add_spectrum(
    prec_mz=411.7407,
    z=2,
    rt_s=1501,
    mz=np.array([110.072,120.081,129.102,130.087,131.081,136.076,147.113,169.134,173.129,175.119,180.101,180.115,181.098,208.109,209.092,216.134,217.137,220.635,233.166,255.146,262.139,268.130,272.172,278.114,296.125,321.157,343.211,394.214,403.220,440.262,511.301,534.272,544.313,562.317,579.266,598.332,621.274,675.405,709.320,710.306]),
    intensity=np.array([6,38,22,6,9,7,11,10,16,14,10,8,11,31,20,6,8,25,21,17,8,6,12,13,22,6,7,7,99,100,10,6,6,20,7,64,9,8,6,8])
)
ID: FLEASKK
Confidence in the match: 0.95
Formula: C38H63N9O11 | Monoisotopic mass: 821.4647 Da | Precursor mass error: +2.6 ppm | From protein: Aldehyde dehydrogenase domain-containing protein (692988, A0A8R2M378) | Species: Bombyx mori
Identified fragments:
  120.081 F immonium
  129.102 y1-H2O+
  130.087 y1-NH3+
  147.113 y1+
  233.166 a2+
  403.220 precursor-NH3++
  544.313 y5-H2O+
  562.317 y5+
  675.405 y6+
Looks chimeric with: QPSAPAPR (2+), giving y1+ 175.119, y2+ 272.172, y3+ 343.211, y4+ 440.262, y5+ 511.301, y6+ 598.332

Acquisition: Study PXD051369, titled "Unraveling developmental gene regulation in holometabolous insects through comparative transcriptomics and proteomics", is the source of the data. The sample was sourced from Bombyx mori. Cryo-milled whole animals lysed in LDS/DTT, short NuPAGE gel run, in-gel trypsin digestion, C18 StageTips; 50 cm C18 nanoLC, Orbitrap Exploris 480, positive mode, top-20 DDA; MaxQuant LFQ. Sample conditions: material: whole animal; time: pupa, day 3 post-pupation; stage: pupa. Protease for the digest: trypsin. Spectra were acquired by HCD fragmentation; the instrument was Orbitrap Exploris 480.